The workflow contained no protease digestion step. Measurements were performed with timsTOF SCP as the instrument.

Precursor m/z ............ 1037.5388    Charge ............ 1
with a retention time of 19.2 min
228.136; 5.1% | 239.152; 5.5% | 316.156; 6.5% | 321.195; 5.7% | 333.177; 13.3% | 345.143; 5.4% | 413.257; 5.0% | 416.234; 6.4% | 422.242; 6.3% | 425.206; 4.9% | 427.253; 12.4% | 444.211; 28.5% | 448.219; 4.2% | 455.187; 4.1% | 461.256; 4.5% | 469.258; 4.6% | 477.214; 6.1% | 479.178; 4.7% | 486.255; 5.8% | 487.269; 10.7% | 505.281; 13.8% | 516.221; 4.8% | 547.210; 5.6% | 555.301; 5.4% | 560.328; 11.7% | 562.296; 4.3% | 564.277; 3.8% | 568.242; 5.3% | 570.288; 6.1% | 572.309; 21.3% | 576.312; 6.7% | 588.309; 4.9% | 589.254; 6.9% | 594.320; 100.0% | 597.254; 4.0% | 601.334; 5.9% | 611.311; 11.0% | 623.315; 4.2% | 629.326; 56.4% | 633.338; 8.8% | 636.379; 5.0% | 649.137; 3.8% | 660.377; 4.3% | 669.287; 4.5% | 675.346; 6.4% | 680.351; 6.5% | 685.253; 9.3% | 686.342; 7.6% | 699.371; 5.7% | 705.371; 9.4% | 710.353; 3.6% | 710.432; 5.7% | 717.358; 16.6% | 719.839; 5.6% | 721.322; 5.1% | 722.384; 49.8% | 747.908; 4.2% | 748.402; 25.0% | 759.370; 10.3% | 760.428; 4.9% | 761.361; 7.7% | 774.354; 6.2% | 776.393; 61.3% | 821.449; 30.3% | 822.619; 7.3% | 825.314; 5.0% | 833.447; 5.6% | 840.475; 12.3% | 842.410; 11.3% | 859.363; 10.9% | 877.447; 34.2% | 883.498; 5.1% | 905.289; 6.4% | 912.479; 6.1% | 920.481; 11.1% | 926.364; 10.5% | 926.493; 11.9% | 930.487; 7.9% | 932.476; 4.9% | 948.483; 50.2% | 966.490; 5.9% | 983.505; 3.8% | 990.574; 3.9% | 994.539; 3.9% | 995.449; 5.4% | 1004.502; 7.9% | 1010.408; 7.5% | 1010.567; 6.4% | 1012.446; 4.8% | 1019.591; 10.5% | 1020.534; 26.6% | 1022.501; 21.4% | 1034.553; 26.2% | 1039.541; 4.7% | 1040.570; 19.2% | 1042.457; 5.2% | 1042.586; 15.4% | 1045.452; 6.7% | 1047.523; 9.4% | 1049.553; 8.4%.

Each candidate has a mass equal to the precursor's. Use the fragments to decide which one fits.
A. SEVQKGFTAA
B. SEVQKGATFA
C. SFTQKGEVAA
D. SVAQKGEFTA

SEVQKGFTAA, labeled A. Matches (b and y ions) = 10 for A, 8 for B, 2 for C and 1 for D.

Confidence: very strong
Fragment ions:
y6: 594.320
y7: 722.384
y8: 821.449
b3: 316.156
b4: 444.211
b5: 572.309
b6: 629.326
b7: 776.393
b8: 877.447
b9: 948.483
y5-H2O: 448.219
y6-H2O: 576.312
y7-NH3: 705.371
y9-H2O: 932.476
b6-H2O: 611.311
b7-NH3: 759.370
b9-H2O: 930.487
a6: 601.334
a7: 748.402
a9: 920.481
int(VQ): 228.136
int(VQKG): 413.257
int(QKGF): 461.256